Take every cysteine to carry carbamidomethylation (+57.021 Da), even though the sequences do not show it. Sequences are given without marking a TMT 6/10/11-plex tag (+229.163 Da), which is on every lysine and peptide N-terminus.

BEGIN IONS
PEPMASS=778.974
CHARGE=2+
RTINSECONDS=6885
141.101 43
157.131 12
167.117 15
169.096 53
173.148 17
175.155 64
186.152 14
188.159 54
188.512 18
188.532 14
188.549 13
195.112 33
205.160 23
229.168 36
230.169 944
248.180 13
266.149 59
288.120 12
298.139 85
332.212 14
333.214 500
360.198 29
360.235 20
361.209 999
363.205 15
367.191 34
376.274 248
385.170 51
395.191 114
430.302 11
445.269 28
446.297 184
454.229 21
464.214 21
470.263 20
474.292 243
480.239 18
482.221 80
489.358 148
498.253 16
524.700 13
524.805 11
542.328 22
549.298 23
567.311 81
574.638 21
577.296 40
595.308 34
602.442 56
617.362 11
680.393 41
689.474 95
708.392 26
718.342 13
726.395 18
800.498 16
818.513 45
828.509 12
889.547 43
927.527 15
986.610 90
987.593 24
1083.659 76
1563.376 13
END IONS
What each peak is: 141.101 internal PA-28, 167.117 internal PP-28, 169.096 internal PA, 195.112 internal PP, 230.169 intact tag, 266.149 internal PPA, 288.120 internal AES, 298.139 internal PAE, 333.214 a1, 361.209 b1, 376.274 y1, 385.170 internal PAES, 395.191 internal PPAE, 446.297 a2, 474.292 b2, 482.221 internal PPAES, 489.358 y2, 498.253 internal PAESL, 542.328 y8^2, 595.308 internal PPAESL, 602.442 y3, 689.474 y4, 800.498 y5-18, 818.513 y5, 889.547 y6, 986.610 y7, 1083.659 y8
Sequences that fit:
  MIPPAESLLK: high, 99%
Explained intensity: 83%
Bond coverage: 9 of 9
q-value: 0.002
Species: Sparus aurata
Precursor neutral mass: 1555.933 Da
Residues the ladder does not order: none

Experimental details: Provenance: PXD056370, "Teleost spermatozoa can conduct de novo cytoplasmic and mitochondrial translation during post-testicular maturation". Organism(s): Sparus aurata. Protease: trypsin. Fragmented using HCD.